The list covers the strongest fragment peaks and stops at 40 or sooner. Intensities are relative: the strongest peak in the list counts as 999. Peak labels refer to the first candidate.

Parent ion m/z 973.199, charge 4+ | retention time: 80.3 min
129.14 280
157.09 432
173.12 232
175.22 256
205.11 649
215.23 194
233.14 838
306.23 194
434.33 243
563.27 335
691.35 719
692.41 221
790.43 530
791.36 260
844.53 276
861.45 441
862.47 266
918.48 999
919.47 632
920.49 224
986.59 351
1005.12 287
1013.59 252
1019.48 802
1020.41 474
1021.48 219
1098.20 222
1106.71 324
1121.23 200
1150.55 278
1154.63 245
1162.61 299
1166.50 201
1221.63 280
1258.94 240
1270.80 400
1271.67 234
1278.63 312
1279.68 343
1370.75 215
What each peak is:
mz,ion
175.22,y1
306.23,y2
434.33,y3
563.27,y4
691.35,y5
790.43,y6
861.45,y7
918.48,y8
1019.48,y9
1150.55,y10
1221.63,y11
1005.12,y20++
233.14,b2
1278.63,b25++
1370.75,b27++
157.09,y1-H2O
205.11,a2
692.41,y5 isotope
791.36,y6 isotope
862.47,y7 isotope
919.47,y8 isotope
1020.41,y9 isotope
Proposed peptide: TMIGEPM[Oxidation]NFVHLTHIGSGEMGAGDGLAMTGAVQEQMR, low, 55%; TMIGEPMNFVHLTHIGSGEM[Oxidation]GAGDGLAMTGAVQEQMR, very low, 30%
Positional isomers that this scan does not fully resolve.
Organism: Homo sapiens
Precursor neutral mass: 3888.767 Da

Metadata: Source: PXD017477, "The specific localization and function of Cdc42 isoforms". Sample from Homo sapiens. The sample: strain: HEK; material: cell lysate; extract: GFP-Trap immunoprecipitation, on-bead trypsin/LysC digest; time: 2 days after transfection. Digest: trypsin. These are HCD spectra acquired on Orbitrap Fusion. Fragment masses are of low resolution, good to about 0.5 m/z.